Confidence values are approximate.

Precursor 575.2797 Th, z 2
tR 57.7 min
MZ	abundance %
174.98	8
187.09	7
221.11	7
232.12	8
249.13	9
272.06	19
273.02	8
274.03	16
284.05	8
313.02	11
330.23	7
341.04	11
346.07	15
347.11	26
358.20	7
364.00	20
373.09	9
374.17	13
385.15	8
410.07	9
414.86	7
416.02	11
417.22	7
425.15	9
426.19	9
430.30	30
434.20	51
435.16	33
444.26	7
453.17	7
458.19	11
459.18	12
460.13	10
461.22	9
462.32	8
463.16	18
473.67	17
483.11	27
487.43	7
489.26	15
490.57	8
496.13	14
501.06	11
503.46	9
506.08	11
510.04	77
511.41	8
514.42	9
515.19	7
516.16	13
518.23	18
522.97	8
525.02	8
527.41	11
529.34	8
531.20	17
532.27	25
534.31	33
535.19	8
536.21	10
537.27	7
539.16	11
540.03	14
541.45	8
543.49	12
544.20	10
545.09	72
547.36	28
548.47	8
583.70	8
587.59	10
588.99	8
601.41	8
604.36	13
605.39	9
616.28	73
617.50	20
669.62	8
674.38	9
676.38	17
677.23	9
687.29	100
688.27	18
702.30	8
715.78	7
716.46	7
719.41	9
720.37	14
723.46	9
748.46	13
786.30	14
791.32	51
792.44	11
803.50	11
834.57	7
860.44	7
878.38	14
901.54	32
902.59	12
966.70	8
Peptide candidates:
1. FTDVAADGTPR, 99%
Chemical formula: C49H76N14O18
Error: -1.2 ppm
Matched intensity: 36%
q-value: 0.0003
Protein match: Chloride conductance regulatory protein ICln (CFC21_051616, A0A9R1K5S2)
Location: 8-18
What each peak is: 174.98 is y1; 272.06 is y2; 373.09 is y3; 430.30 is y4; 545.09 is y5; 616.28 is y6; 687.29 is y7; 786.30 is y8; 901.54 is y9; 249.13 is b2; 364.00 is b3; 463.16 is b4; 534.31 is b5; 720.37 is b7; 878.38 is b9; 346.07 is b3-H2O; 516.16 is b5-H2O; 702.30 is b7-H2O; 860.44 is b9-H2O; 221.11 is a2; 535.19 is b5+i; 688.27 is y7+i; 902.59 is y9+i

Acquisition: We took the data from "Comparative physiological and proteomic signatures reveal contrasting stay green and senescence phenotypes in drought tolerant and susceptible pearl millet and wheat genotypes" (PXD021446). The study covers Triticum aestivum and [Pennisetum] glaucum subsp. monodii. Conditions of this sample: extract: total protein, SDS-PAGE pre-fractionated, in-gel tryptic digest. Enzyme used for proteolysis: trypsin. Instrument: LTQ Orbitrap Elite (fragmentation by CID). Fragments were measured at unit resolution, so match them within 0.5 m/z.